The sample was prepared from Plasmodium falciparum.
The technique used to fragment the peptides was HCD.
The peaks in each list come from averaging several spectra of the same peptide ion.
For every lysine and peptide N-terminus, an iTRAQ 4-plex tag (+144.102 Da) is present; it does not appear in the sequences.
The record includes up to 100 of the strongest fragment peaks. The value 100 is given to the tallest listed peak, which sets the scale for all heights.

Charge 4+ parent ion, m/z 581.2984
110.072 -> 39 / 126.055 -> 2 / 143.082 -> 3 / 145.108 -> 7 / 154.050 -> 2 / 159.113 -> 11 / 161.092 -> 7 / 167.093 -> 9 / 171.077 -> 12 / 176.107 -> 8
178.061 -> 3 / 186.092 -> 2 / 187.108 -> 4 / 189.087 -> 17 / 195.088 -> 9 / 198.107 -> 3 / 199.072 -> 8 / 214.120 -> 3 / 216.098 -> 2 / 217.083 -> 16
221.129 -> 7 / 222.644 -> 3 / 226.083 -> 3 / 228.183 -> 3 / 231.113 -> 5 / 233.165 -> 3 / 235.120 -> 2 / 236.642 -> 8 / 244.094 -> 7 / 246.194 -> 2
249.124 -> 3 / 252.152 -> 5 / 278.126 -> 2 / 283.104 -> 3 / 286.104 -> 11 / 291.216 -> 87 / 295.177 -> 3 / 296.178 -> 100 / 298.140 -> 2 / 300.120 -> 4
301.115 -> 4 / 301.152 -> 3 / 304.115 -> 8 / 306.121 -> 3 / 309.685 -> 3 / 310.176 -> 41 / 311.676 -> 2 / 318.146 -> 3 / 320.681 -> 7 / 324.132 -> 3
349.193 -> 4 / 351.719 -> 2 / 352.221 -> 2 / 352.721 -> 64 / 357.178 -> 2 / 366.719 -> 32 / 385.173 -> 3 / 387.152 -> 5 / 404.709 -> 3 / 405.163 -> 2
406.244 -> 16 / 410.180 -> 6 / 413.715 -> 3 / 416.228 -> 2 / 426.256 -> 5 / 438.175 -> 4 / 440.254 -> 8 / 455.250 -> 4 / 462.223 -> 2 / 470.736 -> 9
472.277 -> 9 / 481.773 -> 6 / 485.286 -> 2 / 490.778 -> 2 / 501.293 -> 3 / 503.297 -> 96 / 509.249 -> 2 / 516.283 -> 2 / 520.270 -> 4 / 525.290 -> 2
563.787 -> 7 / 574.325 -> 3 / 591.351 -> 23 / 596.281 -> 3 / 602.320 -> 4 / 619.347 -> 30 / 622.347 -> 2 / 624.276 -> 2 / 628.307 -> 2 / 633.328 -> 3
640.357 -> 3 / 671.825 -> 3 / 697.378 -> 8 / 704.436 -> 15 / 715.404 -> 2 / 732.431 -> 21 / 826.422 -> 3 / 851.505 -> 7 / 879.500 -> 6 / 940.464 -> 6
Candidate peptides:
#1 RGNFLFTSESVNEGHPDK (prob. 99%)
Formula: C96[13C]6H156N28[15N]2O32; Intensity explained: 74%; Cleavages seen: 15 of 17
Assignments:
ion	m/z
y1	291.216
y2	406.244
y3	503.297
y3^2+	252.152
y4	640.357
y4^2+	320.681
y5	697.378
y5^2+	349.193
y6	826.422
y6^2+	413.715
y7	940.464
y7^2+	470.736
y8^2+	520.270
y9^2+	563.787
y10^2+	628.307
y11^2+	671.825
b3	472.277
b3^2+	236.642
b4	619.347
b4^2+	310.176
b5	732.431
b5^2+	366.719
b6	879.500
b6^2+	440.254
b7^2+	490.778
y3-18	485.286
y4-18	622.347
y4-18^2+	311.676
y6-18^2+	404.709
y7-17^2+	462.223
b3-17	455.250
b4-17	602.320
b5-17	715.404
b7-18^2+	481.773
b8-18^2+	525.290
b10-18^2+	633.328
a4	591.351
a5	704.436
a6	851.505
int(SV-28)	159.113
int(TS-28)	161.092
int(GH-28)	167.093
int(TS-18)	171.077
int(SV)	187.108
int(TS)	189.087
int(GH)	195.088
int(SE-18)	199.072
int(VN)	214.120
int(NE-28)	216.098
int(SE)	217.083
int(FT-28)	221.129
int(NE-18)	226.083
int(FT-18)	231.113
int(HP)	235.120
int(NE)	244.094
int(FT)	249.124
int(NEG-18)	283.104
int(SES-18)	286.104
int(NEG)	301.115
int(SVN)	301.152
int(SES)	304.115
int(EGH-18)	306.121
int(EGH)	324.132
int(TSES)	405.163
int(NEGH)	438.175
imm. H	110.072
intact tag	145.108